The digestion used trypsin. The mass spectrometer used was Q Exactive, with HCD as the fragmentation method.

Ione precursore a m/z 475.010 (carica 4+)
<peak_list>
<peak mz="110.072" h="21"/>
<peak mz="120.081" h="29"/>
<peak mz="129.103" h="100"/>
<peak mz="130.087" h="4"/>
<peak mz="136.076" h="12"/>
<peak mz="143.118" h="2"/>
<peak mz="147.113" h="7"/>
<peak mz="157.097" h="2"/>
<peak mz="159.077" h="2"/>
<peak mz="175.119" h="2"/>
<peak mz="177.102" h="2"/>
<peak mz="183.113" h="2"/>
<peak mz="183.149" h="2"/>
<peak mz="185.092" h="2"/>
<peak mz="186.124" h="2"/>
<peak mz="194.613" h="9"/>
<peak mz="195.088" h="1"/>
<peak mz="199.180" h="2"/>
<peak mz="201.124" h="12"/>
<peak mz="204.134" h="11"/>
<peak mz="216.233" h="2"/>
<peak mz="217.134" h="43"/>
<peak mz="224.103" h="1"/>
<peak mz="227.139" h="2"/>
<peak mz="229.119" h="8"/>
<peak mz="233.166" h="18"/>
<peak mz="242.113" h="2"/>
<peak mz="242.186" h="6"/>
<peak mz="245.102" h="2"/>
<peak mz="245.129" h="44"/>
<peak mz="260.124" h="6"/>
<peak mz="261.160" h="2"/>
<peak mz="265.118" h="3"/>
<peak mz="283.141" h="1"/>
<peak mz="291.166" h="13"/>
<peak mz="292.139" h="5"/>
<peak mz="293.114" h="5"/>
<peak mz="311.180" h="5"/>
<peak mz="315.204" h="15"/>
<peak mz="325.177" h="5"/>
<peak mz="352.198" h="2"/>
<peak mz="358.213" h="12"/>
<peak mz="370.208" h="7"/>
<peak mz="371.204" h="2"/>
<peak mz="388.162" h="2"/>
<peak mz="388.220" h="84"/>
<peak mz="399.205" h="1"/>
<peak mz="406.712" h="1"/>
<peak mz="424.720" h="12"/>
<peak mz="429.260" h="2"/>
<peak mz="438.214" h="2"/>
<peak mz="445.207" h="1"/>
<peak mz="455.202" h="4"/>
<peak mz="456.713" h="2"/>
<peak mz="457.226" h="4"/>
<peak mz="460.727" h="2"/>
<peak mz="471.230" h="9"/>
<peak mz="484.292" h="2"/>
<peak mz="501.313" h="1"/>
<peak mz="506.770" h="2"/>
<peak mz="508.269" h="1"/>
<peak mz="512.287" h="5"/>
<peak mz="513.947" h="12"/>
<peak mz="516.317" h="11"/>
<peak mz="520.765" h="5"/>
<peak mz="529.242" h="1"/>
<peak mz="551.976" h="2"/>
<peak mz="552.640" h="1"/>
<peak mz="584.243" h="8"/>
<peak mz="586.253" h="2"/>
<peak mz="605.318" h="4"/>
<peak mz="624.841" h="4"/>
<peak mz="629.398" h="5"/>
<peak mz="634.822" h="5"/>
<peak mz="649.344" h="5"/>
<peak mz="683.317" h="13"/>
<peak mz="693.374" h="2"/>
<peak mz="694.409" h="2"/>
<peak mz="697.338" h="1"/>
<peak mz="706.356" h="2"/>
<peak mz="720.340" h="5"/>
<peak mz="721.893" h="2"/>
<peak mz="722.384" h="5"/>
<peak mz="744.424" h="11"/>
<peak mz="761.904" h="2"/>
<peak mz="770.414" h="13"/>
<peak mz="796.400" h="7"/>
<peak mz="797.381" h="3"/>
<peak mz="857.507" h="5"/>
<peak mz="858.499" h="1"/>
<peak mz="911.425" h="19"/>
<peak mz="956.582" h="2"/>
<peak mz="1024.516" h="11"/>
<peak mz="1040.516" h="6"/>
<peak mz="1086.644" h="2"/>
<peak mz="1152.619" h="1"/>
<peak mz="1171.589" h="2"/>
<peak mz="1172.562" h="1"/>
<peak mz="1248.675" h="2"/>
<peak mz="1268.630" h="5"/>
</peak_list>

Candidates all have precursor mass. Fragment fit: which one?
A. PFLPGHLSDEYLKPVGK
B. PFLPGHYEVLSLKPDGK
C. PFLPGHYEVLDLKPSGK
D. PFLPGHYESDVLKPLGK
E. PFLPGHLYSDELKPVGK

PFLPGHYEVLDLKPSGK, option C. b and y ion matches: 13 for A, 21 for B, 29 for C, 16 for D and 14 for E.

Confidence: 99%
Matched peaks: 110.072 -> imm(H), 120.081 -> imm(F), 129.103 -> y1-H2O, 130.087 -> y1-NH3, 136.076 -> imm(Y), 147.113 -> y1, 157.097 -> internal-PS-CO, 185.092 -> internal-PS, 186.124 -> y2-H2O, 194.613 -> y4++, 195.088 -> internal-GH, 201.124 -> internal-EV-CO, 204.134 -> y2, 217.134 -> a2, 224.103 -> internal-PSG-H2O, 229.119 -> internal-EV, 233.166 -> internal-FL-CO, 242.113 -> internal-PSG, 242.186 -> internal-LK, 245.129 -> b2, 261.160 -> internal-FL, 265.118 -> internal-YE-CO, 291.166 -> y3, 292.139 -> internal-PGH, 293.114 -> internal-YE, 315.204 -> y6++, 325.177 -> b6++, 358.213 -> b3, 370.208 -> y4-H2O, 388.220 -> y4, 406.712 -> b7++, 429.260 -> y8++, 455.202 -> internal-PGHY, 457.226 -> internal-EVLD, 471.230 -> b8++, 484.292 -> a5, 512.287 -> b5, 513.947 -> y14+++, 516.317 -> y5, 520.765 -> b9++, 529.242 -> internal-HYEV, 584.243 -> internal-PGHYE, 624.841 -> y11++, 629.398 -> y6, 634.822 -> b11++, 649.344 -> b6, 683.317 -> internal-PGHYEV, 693.374 -> y12++, 721.893 -> y13++, 744.424 -> y7, 761.904 -> y14-NH3++, 770.414 -> y14++, 857.507 -> y8, 956.582 -> y9, 1040.516 -> b9, 1248.675 -> y11, 1268.630 -> b11